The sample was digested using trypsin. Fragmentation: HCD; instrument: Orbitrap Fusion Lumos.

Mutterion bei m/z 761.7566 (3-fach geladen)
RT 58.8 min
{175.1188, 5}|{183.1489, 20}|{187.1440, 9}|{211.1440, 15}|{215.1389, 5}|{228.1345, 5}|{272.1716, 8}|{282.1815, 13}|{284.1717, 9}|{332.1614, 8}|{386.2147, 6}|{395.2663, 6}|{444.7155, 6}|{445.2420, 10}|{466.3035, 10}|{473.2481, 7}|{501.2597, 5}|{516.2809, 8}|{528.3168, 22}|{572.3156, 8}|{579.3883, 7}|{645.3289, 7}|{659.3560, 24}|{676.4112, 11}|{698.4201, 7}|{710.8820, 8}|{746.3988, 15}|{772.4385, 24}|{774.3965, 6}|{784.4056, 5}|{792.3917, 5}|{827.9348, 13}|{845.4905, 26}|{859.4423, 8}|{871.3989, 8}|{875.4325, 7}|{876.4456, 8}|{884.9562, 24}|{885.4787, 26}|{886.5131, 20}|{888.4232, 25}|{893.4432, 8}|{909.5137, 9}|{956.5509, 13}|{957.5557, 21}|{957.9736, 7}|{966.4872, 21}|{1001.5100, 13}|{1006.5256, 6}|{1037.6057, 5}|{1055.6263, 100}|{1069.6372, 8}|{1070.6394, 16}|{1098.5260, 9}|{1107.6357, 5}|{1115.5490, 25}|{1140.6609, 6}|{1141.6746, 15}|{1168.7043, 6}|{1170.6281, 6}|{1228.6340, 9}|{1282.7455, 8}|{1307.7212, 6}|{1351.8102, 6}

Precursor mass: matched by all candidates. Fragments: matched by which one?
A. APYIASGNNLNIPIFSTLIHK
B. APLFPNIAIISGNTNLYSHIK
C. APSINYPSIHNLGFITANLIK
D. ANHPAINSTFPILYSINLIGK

A. Series b and y, matched ions: 14 for A, 1 for B, 1 for C and 0 for D.

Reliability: 95%
Fragment assignments: y2 at 284.1717, b3 at 332.1614, b4 at 445.2420, b5 at 516.2809, y9^2 at 528.3168, y6 at 698.4201, y7 at 845.4905, b9-NH3 at 871.3989, b9 at 888.4232, b10 at 1001.5100, y9-H2O at 1037.6057, y9 at 1055.6263, b11-NH3 at 1098.5260, b11 at 1115.5490, y10 at 1168.7043, b12 at 1228.6340, y11 at 1282.7455